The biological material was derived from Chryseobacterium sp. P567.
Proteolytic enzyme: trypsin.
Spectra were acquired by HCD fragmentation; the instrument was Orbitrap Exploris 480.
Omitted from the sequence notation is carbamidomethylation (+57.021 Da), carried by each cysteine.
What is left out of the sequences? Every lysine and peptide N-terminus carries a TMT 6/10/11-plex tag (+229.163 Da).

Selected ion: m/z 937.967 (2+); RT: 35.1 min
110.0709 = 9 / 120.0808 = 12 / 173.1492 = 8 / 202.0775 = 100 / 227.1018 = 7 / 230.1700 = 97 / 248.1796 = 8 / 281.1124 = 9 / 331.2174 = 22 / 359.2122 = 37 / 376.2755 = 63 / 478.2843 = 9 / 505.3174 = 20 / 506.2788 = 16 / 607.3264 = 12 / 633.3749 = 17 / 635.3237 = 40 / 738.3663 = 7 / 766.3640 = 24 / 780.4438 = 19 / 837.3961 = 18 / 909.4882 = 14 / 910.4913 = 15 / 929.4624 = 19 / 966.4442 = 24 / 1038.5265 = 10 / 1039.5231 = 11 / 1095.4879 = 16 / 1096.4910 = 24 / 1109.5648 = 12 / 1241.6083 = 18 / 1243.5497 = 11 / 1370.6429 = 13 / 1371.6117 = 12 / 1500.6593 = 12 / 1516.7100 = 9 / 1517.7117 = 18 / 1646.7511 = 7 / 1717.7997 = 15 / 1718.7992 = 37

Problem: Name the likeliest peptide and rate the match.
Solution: EFEMAEEFQEK - firm

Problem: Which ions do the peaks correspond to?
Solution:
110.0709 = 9 ? / 120.0808 = 12 imm. F / 173.1492 = 8 ? / 202.0775 = 100 ? / 227.1018 = 7 ? / 230.1700 = 97 whole tag / 248.1796 = 8 ? / 281.1124 = 9 ? / 331.2174 = 22 a1 / 359.2122 = 37 b1 / 376.2755 = 63 y1 / 478.2843 = 9 a2 / 505.3174 = 20 y2 / 506.2788 = 16 b2 / 607.3264 = 12 a3 / 633.3749 = 17 y3 / 635.3237 = 40 b3 / 738.3663 = 7 a4 / 766.3640 = 24 b4 / 780.4438 = 19 y4 / 837.3961 = 18 b5 / 909.4882 = 14 y5 / 910.4913 = 15 y5 M+1 / 929.4624 = 19 ? / 966.4442 = 24 b6 / 1038.5265 = 10 y6 / 1039.5231 = 11 y6 M+1 / 1095.4879 = 16 b7 / 1096.4910 = 24 ? / 1109.5648 = 12 y7 / 1241.6083 = 18 ? / 1243.5497 = 11 ? / 1370.6429 = 13 ? / 1371.6117 = 12 ? / 1500.6593 = 12 ? / 1516.7100 = 9 y10 / 1517.7117 = 18 ? / 1646.7511 = 7 ? / 1717.7997 = 15 ? / 1718.7992 = 37 ?